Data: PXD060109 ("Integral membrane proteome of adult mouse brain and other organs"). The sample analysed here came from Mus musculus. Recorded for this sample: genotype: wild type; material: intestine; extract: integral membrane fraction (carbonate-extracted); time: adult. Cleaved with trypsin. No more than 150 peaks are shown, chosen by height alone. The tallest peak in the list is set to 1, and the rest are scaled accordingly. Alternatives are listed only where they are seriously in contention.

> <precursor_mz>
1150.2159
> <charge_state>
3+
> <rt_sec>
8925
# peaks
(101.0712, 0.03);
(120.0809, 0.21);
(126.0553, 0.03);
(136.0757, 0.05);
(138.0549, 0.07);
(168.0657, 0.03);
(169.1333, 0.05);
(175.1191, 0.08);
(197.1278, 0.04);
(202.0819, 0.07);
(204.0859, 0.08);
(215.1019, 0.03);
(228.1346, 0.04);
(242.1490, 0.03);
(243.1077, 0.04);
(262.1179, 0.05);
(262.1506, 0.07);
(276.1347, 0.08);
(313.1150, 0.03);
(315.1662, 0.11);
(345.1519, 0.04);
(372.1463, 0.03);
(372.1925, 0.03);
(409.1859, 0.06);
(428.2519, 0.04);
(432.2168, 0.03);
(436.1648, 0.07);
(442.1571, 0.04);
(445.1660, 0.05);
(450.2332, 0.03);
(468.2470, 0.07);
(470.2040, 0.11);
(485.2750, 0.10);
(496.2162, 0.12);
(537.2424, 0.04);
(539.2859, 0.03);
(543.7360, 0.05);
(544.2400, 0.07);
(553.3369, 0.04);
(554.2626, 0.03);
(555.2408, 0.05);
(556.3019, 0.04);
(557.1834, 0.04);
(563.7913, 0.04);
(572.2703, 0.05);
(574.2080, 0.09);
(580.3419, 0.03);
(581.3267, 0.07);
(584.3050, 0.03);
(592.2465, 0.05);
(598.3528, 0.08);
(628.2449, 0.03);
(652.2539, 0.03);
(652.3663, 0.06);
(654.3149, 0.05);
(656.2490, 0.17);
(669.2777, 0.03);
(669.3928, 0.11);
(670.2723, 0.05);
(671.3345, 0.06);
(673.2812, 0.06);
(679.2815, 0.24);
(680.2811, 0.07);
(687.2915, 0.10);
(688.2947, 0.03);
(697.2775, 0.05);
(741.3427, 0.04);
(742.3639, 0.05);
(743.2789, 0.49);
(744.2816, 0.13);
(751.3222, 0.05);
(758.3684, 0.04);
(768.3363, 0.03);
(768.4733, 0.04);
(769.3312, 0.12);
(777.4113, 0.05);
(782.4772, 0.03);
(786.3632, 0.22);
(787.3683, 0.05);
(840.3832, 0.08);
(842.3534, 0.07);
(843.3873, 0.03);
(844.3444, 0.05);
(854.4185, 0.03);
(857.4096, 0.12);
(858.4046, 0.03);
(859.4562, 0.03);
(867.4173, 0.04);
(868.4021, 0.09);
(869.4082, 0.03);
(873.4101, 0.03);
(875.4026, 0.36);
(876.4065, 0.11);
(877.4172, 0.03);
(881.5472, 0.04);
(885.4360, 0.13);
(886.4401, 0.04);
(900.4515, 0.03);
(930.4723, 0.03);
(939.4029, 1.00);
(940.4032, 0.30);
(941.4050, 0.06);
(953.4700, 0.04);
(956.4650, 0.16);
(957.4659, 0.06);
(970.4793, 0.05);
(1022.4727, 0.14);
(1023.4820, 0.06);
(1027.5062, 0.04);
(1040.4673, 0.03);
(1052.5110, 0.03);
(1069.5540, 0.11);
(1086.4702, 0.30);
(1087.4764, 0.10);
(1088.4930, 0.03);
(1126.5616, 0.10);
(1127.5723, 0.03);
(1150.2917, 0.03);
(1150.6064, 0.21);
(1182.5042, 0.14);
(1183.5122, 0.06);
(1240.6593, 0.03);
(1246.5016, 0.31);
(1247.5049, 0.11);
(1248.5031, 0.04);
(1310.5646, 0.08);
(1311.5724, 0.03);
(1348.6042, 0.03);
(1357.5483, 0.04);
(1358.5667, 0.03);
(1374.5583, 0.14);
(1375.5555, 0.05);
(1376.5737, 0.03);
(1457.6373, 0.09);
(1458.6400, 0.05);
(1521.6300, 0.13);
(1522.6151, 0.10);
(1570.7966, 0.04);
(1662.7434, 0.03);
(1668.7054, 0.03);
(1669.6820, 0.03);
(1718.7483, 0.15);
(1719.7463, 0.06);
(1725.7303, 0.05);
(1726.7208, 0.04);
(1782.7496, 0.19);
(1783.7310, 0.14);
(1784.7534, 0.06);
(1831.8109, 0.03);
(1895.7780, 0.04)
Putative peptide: VDSNQELVALGLSNLIGGFFQC(+57.02)FPVSC(+57.02)SM(+15.99)SR
Match confidence: 99%
Formula: C149H234N40O48S3; Calculated mass: 3447.6261 Da; Error: -0.1 ppm; Share of listed intensity explained: 69%; Cleavages seen: 23 of 30; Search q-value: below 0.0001; Precursor neutral mass: 3447.626 Da; Residues whose order the peaks leave open: V1-D2, S3-Q5, L12-I16
Marked peaks: imm. Q 101.0712; imm. F 120.0809; internal-PV-28 169.1333; y1 175.1191; internal-PV 197.1278; internal-SN 202.0819; b2 215.1019; internal-NL 228.1346; internal-ALG 242.1490; internal-NQ 243.1077; internal-GGF 262.1179; y2 262.1506; internal-FQ 276.1347; internal-LSN 315.1662; y6^2 372.1463; y3 409.1859; internal-LSNL 428.2519; y4-64 432.2168; internal-FQC(+57.02) 436.1648; internal-DSNQ 445.1660; y8^2 470.2040; y4 496.2162; y9^2 543.7360; b5 544.2400; y5-64 592.2465; y5 656.2490; b6 673.2812; y6-64 679.2815; y6-64 13C 680.2811; y6 743.2789; y6 13C 744.2816; a7 758.3684; b7-17 769.3312; b7 786.3632; b7 13C 787.3683; y7 842.3534; b8-18 867.4173; b8-17 868.4021; b8-17 13C 869.4082; y8-64 875.4026; y8-64 13C 876.4065; y8-64 13C2 877.4172; b8 885.4360; b8 13C 886.4401; y8 939.4029; y8 13C 940.4032; y8 13C2 941.4050; b9 956.4650; b9 13C 957.4659; y9-64 1022.4727; y9-64 13C 1023.4820; b10 1069.5540; y9 1086.4702; y9 13C 1087.4764; b11 1126.5616; b11 13C 1127.5723; y10-64 1182.5042; y10-64 13C 1183.5122; y10 1246.5016; y10 13C 1247.5049; y10 13C2 1248.5031; y11-64 1310.5646; y11-64 13C 1311.5724; y11-17 1357.5483; y11 1374.5583; y11 13C 1375.5555; y12-64 1457.6373; y12-64 13C 1458.6400; y12 1521.6300; y13 1668.7054; y15-64 1718.7483; y15-64 13C 1719.7463; y14 1725.7303; y14 13C 1726.7208; y15 1782.7496